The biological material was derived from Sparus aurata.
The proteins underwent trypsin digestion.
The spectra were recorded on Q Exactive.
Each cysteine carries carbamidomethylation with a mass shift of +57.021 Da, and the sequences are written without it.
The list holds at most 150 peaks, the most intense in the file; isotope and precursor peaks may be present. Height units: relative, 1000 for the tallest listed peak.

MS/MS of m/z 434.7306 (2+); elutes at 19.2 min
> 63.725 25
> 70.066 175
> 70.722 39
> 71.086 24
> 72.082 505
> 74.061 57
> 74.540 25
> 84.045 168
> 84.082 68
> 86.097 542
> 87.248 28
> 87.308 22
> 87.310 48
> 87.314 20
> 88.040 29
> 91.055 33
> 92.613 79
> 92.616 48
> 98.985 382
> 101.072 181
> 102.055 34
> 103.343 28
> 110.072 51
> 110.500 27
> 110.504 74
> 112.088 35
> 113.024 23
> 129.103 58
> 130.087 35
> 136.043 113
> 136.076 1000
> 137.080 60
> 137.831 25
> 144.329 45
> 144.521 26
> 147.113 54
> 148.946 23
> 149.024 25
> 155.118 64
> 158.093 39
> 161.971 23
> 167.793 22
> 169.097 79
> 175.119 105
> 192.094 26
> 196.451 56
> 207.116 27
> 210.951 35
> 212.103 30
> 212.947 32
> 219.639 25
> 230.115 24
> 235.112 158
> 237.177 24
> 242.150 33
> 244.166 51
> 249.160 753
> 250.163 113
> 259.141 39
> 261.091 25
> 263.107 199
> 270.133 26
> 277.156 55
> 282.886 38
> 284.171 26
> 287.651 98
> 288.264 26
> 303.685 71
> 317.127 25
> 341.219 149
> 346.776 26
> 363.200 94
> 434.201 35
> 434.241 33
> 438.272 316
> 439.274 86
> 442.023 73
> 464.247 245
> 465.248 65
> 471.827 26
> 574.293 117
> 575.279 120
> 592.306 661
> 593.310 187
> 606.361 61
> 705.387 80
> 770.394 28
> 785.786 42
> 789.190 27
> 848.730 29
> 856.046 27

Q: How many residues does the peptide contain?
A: 7 residues.

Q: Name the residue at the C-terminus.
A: Arginine [R].

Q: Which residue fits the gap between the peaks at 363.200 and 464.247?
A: Subtraction gives 101.047, which matches the residue mass of threonine (T) (101.048).

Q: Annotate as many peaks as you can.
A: 136.076 is imm(Y) | 249.160 is a2 | 592.306 is y5 | 86.097 is imm(L/I) | 464.247 is y4 | 593.310 is y5 iso1 | 101.072 is imm(Q) | 84.045 is imm(Q-NH3) | 575.279 is b5-H2O | 574.293 is y5-H2O | 250.163 is a2 iso1 | 175.119 is y1 | 287.651 is y5-H2O^2 | 363.200 is y3 | 705.387 is y6 | 465.248 is y4 iso1 | 137.080 is imm(Y) iso1 | 74.061 is imm(T) | 277.156 is b2 | 158.093 is y1-NH3 | 112.088 is imm(R-NH3) | 242.150 is IQ internal | 212.103 is QT-H2O internal | 230.115 is QT internal

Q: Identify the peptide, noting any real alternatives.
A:
1. YIQTSTR (98%)